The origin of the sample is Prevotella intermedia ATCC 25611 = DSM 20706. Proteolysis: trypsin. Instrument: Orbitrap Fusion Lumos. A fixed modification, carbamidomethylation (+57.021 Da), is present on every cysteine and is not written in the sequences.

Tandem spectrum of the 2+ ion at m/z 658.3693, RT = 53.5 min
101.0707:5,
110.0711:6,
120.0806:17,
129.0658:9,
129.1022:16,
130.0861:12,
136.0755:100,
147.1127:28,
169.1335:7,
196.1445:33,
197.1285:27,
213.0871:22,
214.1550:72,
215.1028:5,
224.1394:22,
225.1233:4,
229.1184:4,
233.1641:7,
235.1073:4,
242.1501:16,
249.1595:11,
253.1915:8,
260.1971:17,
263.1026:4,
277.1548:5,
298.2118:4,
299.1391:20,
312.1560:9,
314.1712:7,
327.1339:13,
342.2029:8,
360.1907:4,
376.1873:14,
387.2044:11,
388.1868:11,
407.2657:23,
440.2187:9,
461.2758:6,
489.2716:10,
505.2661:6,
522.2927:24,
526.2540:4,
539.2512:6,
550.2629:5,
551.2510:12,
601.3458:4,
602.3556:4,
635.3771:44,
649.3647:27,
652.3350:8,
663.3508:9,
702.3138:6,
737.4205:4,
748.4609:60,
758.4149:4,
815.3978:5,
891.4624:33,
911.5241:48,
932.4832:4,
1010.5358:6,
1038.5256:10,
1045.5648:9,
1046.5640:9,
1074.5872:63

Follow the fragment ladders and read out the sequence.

The precursor at m/z 658.3693 with charge 2+ has a neutral mass of 1314.724 Da.

y ladder, starting at 19.018 for water plus a proton, read from the C-terminus:
y1 147.1127: +128.0949 = K
y2 260.1971: +113.0844 = L/I
y3 407.2657: +147.0686 = F
y4 522.2927: +115.0270 = D
y5 635.3771: +113.0844 = L/I
y6 748.4609: +113.0838 = L/I
y7 911.5241: +163.0632 = Y
y8 1074.5872: +163.0631 = Y
Remainder from the last y ion to MH+: 241.14 = a gap consistent with L/I + Q

From these steps alone: (241.14 Da)YYLLDFLK. L is written for L/I.

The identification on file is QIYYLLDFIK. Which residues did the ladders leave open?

- QI: calculated 241.143, observed 241.14
Total: 1314.722 Da calculated, 1314.724 Da from the precursor.

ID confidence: 99%
Fragment ions: 136.0755 -> immonium Y; 214.1550 -> a2; 1074.5872 -> y8; 748.4609 -> y6; 911.5241 -> y7; 635.3771 -> y5; 891.4624 -> b7-18; 147.1127 -> y1; 649.3647 -> prec-18(2+); 522.2927 -> y4; 407.2657 -> y3; 224.1394 -> b2-18; 299.1391 -> YY-28 internal; 260.1971 -> y2; 120.0806 -> immonium F; 242.1501 -> b2; 129.1022 -> y1-18; 376.1873 -> LDF internal; 327.1339 -> YY internal; 130.0861 -> y1-17; 551.2510 -> b4-17; 249.1595 -> IY-28 internal; 388.1868 -> b3-17; 387.2044 -> b3-18; 489.2716 -> LLDF internal; 1038.5256 -> b8-18; 663.3508 -> b5-18; 440.2187 -> IYY internal; 342.2029 -> LLD internal; 505.2661 -> y4-17; 277.1548 -> IY internal; 550.2629 -> b4-18; 101.0707 -> a1; 235.1073 -> DF-28 internal; 225.1233 -> b2-17; 263.1026 -> DF internal; 229.1184 -> LD internal